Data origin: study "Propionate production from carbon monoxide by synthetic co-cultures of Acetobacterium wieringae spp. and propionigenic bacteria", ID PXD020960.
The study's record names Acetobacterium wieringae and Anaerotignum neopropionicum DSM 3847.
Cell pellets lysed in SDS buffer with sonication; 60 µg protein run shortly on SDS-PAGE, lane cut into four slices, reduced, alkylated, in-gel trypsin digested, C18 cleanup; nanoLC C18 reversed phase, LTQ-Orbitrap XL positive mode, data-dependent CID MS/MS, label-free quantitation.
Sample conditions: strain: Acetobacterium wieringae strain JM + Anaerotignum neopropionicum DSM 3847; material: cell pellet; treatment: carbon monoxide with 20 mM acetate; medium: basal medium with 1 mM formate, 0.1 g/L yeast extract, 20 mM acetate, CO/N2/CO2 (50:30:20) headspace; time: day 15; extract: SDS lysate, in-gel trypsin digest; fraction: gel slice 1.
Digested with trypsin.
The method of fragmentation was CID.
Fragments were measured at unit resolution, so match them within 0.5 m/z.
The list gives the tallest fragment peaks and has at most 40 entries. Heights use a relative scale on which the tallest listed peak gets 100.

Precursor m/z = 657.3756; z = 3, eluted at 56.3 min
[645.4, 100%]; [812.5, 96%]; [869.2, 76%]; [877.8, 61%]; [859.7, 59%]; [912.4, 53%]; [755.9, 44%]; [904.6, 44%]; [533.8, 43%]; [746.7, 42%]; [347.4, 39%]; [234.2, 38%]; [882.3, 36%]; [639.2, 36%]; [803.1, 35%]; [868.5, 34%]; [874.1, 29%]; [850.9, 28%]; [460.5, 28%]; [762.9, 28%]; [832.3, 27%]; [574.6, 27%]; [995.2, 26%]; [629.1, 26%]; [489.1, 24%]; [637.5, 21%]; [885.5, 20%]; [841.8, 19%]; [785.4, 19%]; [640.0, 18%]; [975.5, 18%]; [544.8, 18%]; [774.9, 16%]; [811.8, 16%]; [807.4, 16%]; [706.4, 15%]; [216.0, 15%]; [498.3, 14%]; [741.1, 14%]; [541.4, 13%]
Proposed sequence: NTTELPIILAEDSILLSK
ID confidence: 99%
Mods: none; Elemental formula: C88H152N20O30; Intensity explained: 51%; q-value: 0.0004; From protein: Stage 0 sporulation protein A homolog (cheV, A0A136WJ03); Species: Anaerotignum neopropionicum; Neutral mass: 1969.105 Da
Interpreted peaks: 234.2 -> y2 +SK | 347.4 -> y3 +L | 460.5 -> y4 +L | 904.6 -> y8 | 975.5 -> y9 +A | 544.8 -> y10++ +L | 706.4 -> y13++ +PII | 762.9 -> y14++ +L | 877.8 -> y16++ +TE | 216.0 -> b2 +NT | 882.3 -> b8 | 498.3 -> b9++ +L | 533.8 -> b10++ +A | 755.9 -> b14++ | 812.5 -> b15++ +L | 869.2 -> b16++ +L | 912.4 -> b17++ +S | 541.4 -> b5-H2O